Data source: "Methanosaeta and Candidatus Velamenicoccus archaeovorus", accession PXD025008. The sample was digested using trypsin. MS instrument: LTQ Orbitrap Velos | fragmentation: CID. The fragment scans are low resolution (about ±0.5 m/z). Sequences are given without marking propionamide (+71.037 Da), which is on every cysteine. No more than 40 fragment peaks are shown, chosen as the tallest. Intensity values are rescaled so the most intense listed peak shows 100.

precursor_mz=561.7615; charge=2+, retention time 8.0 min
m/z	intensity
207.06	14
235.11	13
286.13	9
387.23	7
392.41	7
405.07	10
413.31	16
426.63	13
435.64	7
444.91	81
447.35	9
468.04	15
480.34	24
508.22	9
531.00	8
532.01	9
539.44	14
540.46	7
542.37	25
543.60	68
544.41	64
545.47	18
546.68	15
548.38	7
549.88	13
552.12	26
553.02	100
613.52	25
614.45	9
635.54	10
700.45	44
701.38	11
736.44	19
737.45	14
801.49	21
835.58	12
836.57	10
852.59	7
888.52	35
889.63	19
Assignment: YASTSAETHR
Estimated confidence: high, 99%
Could also be: none found
Precursor mass error: -1.5 ppm; Explained intensity: 51%; Backbone bonds with an ion: 7 of 9; Observed mass: 1121.508 Da
What each peak is:
m/z 235.11: b2
m/z 392.41: y7-18^2+
m/z 413.31: y3
m/z 444.91: y8^2+
m/z 480.34: y9^2+
m/z 542.37: y4
m/z 553.02: precursor-18^2+
m/z 613.52: y5
m/z 614.45: y5 M+1
m/z 700.45: y6
m/z 701.38: y6 M+1
m/z 801.49: y7
m/z 888.52: y8
m/z 889.63: y8 M+1